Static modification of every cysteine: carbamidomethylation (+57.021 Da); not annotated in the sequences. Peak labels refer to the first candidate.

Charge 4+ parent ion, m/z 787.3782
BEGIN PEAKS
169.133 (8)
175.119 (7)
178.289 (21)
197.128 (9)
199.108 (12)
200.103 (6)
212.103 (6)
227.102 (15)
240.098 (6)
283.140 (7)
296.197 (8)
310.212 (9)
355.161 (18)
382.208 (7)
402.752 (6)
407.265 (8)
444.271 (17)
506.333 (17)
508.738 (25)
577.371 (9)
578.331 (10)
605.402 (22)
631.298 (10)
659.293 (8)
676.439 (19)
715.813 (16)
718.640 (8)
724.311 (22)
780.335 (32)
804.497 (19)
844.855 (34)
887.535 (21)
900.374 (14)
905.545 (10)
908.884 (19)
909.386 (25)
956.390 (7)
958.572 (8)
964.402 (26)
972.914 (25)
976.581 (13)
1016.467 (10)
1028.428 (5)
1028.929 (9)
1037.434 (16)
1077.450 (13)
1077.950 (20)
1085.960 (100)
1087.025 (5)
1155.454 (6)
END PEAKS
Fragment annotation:
169.13	a2
175.12	y1
197.13	b2
199.11	internal PE-28
200.10	internal AQ
227.10	internal PE
296.20	internal PVV
310.21	b3
355.16	internal PEQ
407.27	b4
506.33	b5
508.74	y9^2
577.37	internal PLPVVA
605.40	b6
631.30	y6
676.44	b7
715.81	y13^2
724.31	y19^3
780.34	y14^2
804.50	b8
844.86	y15^2
887.54	b9-18
900.37	y16-17^2
905.55	b9
908.88	y16^2
909.39	y16^2 13C
958.57	b10-18
964.40	y17-17^2
972.91	y17^2
976.58	b10
1016.47	y9
1028.43	y18-18^2
1028.93	y18-17^2
1037.43	y18^2
1077.45	y19-17^2
1077.95	y19-17^2 13C
1085.96	y19^2
Candidate peptides:
1. VPLPVVAQTAPEQQEENNADNRDNGGMPR (80%)
2. PVLPVVAQTAPEQQEENNADNRDNGGMPR (20%)
The peaks leave doubt about the order of one residue pair.

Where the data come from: Derived from Escherichia coli. Recorded for this sample: run type: fraction series; strain: K12; material: affinity pull-down eluate from cell lysate; genotype: SPA-tagged nusG; treatment: anti-FLAG pull-down, bait NusG; extract: sulfo-SDA crosslinked tryptic peptides, peptide size exclusion fraction; fraction: SEC fraction 07. Peptides were produced with trypsin as the protease. Note that the instrument was Orbitrap Fusion Lumos.